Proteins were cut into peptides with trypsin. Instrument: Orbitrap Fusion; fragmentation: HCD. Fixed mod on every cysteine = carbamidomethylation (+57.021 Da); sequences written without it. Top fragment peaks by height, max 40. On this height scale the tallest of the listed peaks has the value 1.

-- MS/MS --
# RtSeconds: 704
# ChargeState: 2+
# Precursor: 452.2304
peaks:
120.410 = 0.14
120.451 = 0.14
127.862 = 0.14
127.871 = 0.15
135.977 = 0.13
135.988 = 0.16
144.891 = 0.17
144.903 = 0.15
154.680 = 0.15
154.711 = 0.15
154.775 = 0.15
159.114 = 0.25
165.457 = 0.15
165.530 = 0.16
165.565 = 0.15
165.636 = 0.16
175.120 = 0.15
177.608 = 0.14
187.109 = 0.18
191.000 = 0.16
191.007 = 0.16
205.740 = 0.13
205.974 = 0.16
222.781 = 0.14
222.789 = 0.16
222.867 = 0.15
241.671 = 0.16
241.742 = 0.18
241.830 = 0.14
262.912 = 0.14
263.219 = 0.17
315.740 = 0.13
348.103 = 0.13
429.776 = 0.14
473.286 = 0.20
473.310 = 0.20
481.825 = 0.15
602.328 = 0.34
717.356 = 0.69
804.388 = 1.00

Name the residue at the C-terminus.
Arginine, symbol R.

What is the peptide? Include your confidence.
VSDEQVAR (confidence 99%)

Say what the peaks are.
175.12 = y1 | 473.29 = y4 | 602.33 = y5 | 717.36 = y6 | 804.39 = y7 | 187.11 = b2 | 159.11 = a2